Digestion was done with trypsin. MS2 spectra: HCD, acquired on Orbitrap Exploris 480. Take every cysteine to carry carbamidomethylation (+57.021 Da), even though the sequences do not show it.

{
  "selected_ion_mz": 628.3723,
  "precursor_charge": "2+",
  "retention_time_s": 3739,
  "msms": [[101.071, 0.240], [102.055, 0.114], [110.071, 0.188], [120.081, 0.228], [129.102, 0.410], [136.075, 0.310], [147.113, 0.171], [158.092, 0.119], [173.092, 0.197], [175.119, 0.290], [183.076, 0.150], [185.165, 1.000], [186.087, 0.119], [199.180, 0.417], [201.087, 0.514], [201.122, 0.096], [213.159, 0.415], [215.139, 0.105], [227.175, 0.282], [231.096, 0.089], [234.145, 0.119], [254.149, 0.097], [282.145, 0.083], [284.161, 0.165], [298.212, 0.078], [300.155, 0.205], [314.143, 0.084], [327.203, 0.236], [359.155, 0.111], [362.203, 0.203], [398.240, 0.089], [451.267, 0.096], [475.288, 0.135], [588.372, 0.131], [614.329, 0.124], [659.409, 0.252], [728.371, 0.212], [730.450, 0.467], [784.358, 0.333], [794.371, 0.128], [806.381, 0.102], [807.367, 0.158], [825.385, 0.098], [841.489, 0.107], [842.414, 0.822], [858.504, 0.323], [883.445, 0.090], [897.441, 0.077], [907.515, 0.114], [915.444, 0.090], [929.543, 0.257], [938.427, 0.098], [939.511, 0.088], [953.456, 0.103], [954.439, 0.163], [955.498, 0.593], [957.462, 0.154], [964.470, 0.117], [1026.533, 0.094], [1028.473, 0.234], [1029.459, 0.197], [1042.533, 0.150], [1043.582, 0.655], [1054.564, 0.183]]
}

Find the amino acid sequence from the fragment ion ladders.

Precursor at m/z 628.3723 and 2+, hence neutral mass 1254.730 Da.

From a start of water plus a proton (19.018), the y ions read from the C-terminal end:
y1 147.113: +128.095 = K
y2 234.145: +87.032 = S
y ion 362.203: +128.058 = a gap that fits Q, or A + G (order open)
y ion 475.288: +113.085 = L/I
y ion 588.372: +113.084 = L/I
y ion 659.409: +71.037 = A
y ion 730.450: +71.041 = A
y ion 858.504: +128.054 = Q
y ion 929.543: +71.039 = A
y ion 1043.582: +114.039 = N
Intact peptide (MH+) less the final y ion: 212.16 = a gap that fits L/I + V (order open)

b fragments, read from the N-terminus, starting with one proton (1.007):
b2 213.159: +212.152 = a gap that fits L/I + V (order open)
b3 327.203: +114.044 = N
b4 398.240: +71.037 = A

So far the sequence reads [gap 212.152]NAQAALL[gap 128.058]SK, with masses in place of the unread parts. Leu and Ile weigh the same, so both are written L.

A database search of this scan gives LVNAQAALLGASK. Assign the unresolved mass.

212.152: LV, 212.152 by calculation
128.058: GA, 128.059 by calculation
Total: 1254.730 Da calculated, 1254.730 Da from the precursor.

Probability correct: 0.99
Annotation: 101.071 = immonium Q; 129.102 = y1-H2O; 147.113 = y1; 185.165 = a2; 213.159 = b2; 234.145 = y2; 298.212 = int ALL; 314.143 = int NAQ; 327.203 = b3; 362.203 = y4; 398.240 = b4; 475.288 = y5; 588.372 = y6; 659.409 = y7; 730.450 = y8; 858.504 = y9; 929.543 = y10; 1043.582 = y11
Likely also present: EAVINNYYIR, 2+, precursor 627.83. Ions: 175.119 = y1; 201.087 = b2; 300.155 = b3; 451.267 = y3; 614.329 = y4; 728.371 = y5; 842.414 = y6; 955.498 = y7; 1054.564 = y8